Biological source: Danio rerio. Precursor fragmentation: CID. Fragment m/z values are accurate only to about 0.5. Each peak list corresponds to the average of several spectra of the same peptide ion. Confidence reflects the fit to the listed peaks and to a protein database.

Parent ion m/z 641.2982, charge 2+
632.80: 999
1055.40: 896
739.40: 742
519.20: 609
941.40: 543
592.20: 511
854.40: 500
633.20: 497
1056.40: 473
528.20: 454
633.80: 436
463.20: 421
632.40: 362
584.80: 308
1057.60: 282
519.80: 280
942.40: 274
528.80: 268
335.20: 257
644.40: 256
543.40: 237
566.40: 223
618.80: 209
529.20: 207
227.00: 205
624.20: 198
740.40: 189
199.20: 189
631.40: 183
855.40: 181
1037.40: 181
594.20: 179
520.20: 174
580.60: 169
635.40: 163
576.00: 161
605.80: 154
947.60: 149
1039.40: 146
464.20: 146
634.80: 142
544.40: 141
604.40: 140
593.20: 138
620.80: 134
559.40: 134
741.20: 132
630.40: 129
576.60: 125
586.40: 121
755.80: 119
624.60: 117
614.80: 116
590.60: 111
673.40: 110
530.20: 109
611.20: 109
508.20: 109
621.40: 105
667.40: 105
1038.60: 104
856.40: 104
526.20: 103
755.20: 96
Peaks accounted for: 199.20 is a2; 335.20 is y2; 463.20 is y3; 464.20 is y3 iso1; 528.20 is y8^2; 543.40 is b5; 584.80 is y9^2; 592.20 is y4; 593.20 is y4 iso1; 632.40 is precursor-H2O^2; 673.40 is b6-NH3; 739.40 is y5; 740.40 is y5 iso1; 854.40 is y6; 855.40 is y6 iso1; 941.40 is y7; 942.40 is y7 iso1; 947.60 is b8; 1037.40 is y8-H2O; 1038.60 is y8-H2O iso1; 1055.40 is y8; 1056.40 is y8 iso1
Putative IDs:
- ILNSDFEQC(+57.02)R 99%
Molecular formula: C53H84N16O19S
From protein: SUMO-activating enzyme subunit 2 (uba2, Q7SXG4)
Location: 410-419
Organism: Danio rerio
Order not shown by the fragments: C9-R10